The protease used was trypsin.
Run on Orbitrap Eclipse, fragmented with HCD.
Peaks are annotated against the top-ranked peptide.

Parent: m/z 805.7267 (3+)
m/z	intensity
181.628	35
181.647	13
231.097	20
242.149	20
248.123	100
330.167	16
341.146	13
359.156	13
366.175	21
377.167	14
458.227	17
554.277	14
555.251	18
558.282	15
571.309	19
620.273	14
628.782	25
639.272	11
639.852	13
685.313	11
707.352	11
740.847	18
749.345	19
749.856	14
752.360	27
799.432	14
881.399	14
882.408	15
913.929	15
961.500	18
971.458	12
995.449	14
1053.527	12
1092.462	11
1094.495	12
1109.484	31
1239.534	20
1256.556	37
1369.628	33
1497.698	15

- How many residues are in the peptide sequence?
  Residue count: 21.

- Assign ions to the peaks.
  248.123: y2 | 377.167: y3 | 366.175: b3 | 639.272: b6 | 752.360: b7 | 881.399: b8 | 995.449: b9 | 1109.484: b10 | 555.251: b10++ | 1256.556: b11 | 628.782: b11++ | 1369.628: b12 | 685.313: b12++ | 1497.698: b13 | 749.345: b13++ | 913.929: b16++ | 231.097: y2-NH3 | 359.156: y3-H2O | 458.227: y4-H2O | 571.309: y5-H2O | 1092.462: b10-NH3 | 1239.534: b11-NH3 | 620.273: b11-NH3++ | 740.847: b13-NH3++ | 242.149: int LQ | 330.167: int ITD | 882.408: b8 M+1

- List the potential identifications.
  EHVSEGIENNFLQITDLVETQ, probability 99%